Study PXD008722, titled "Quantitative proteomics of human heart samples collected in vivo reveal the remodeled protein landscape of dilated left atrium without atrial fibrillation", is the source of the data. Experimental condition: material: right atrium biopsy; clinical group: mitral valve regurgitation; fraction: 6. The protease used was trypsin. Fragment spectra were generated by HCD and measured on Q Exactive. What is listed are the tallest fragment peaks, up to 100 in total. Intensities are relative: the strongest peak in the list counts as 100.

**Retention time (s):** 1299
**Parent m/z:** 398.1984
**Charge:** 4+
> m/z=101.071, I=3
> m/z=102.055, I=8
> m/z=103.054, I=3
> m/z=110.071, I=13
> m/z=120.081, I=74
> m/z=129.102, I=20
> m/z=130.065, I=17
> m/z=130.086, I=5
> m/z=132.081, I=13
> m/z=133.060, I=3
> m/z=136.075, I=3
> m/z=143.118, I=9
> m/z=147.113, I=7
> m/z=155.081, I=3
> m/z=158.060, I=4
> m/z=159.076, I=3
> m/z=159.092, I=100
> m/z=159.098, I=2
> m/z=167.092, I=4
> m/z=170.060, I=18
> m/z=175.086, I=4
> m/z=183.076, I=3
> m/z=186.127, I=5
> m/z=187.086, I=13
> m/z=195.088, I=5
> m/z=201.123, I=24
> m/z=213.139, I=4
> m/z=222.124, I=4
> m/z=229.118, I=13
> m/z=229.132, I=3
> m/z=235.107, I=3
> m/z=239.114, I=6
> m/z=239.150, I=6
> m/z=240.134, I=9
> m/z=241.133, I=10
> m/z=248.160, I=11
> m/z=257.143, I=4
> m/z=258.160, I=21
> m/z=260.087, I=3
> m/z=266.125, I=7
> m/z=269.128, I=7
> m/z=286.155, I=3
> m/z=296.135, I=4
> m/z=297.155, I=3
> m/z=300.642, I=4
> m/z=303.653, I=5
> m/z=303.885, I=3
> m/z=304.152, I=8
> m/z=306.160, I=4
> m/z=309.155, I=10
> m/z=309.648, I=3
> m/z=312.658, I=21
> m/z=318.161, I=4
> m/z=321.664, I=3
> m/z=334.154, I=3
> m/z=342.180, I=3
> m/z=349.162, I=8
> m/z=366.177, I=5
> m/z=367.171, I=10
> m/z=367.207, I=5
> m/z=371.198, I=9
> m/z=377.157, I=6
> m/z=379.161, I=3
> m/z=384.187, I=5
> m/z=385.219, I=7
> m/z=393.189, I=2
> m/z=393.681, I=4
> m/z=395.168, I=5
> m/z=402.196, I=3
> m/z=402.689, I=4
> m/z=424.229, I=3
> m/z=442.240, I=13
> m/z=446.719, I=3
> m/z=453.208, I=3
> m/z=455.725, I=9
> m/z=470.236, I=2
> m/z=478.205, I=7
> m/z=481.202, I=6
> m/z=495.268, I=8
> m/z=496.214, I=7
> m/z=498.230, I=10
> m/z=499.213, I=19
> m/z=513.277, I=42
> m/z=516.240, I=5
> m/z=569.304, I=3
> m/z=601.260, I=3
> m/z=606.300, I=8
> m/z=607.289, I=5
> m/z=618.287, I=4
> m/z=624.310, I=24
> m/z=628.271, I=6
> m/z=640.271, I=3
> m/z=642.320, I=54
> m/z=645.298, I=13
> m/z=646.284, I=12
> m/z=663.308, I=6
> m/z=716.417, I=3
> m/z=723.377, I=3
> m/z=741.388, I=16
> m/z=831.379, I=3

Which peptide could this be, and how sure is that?
QKGSDFWVEAGHTK
Assignment confidence: 0.99

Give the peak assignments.
imm(W) (159.092), b(2)-H2O^2 (120.081), y(6) (642.320), y(5) (513.277), int VE-CO (201.123), y(6)-H2O (624.310), y(6)-H2O^2 (312.658), int WV-CO (258.160), y(1)-H2O (129.102), b(5)-NH3 (499.213), y(7) (741.388), b(6)-H2O (645.298), int VE (229.118), imm(H) (110.071), y(4) (442.240), b(6)-NH3 (646.284), y(2) (248.160), int AGHT (367.171), b(5)-H2O (498.230), b(2)-NH3 (240.134), y(7)^2 (371.198), y(8)-NH3^2 (455.725), y(5)-H2O (495.268), imm(E) (102.055), int AGH (266.125), y(3) (385.219), y(1) (147.113), b(6) (663.308), int HT (239.114), b(2)-H2O (239.150), y(3)-H2O (367.207), b(5) (516.240), int EAGH (395.168), int GH (195.088), b(4)-NH3 (384.187), y(1)-NH3 (130.086), y(5)^2 (257.143), int GHT (296.135), int FW-CO (306.160), int GH-CO (167.092), y(7)-H2O (723.377), b(7)-H2O (831.379), int FW (334.154), y(4)-H2O (424.229), int WV (286.155), y(6)^2 (321.664), a(1) (101.071), int GSD (260.087), b(3)-NH3 (297.155)